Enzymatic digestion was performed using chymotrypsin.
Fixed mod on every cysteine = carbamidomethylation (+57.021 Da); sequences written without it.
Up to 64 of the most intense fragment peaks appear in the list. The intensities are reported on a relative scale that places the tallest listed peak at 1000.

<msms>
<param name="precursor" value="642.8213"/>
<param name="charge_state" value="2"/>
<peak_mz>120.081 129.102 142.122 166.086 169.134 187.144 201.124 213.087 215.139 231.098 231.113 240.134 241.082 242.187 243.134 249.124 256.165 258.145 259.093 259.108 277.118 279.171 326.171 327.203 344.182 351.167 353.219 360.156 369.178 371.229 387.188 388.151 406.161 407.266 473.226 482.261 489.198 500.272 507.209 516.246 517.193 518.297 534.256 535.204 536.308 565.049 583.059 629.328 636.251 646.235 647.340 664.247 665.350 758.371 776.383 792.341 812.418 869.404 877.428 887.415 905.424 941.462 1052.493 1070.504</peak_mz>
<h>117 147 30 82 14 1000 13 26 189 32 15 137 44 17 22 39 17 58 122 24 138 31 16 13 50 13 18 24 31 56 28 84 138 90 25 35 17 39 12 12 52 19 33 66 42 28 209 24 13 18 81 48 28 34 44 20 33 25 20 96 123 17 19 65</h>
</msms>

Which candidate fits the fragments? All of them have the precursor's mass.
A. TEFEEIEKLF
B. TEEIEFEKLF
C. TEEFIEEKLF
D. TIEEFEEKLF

D.

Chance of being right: 0.99
Peak identities:
* 166.086 = y1
* 279.171 = y2
* 407.266 = y3
* 536.308 = y4
* 665.350 = y5
* 812.418 = y6
* 941.462 = y7
* 1070.504 = y8
* 215.139 = b2
* 344.182 = b3
* 473.226 = b4
* 518.297 = y4-H2O
* 647.340 = y5-H2O
* 1052.493 = y8-H2O
* 326.171 = b3-H2O
* 187.144 = a2
* 231.098 = internal EE-CO
* 240.134 = internal EK-H2O
* 241.082 = internal EE-H2O
* 242.187 = internal KL
* 243.134 = internal IE
* 249.124 = internal EF-CO
* 258.145 = internal EK
* 259.093 = internal EE
* 259.108 = internal EF-H2O
* 277.118 = internal EF
* 353.219 = internal EKL-H2O
* 369.178 = internal EEK-H2O
* 371.229 = internal EKL
* 387.188 = internal EEK
* 388.151 = internal EEF-H2O
* 406.161 = internal EEF
* 500.272 = internal EEKL
* 534.256 = internal FEEK
* 535.204 = internal EEFE
* 120.081 = Imm-F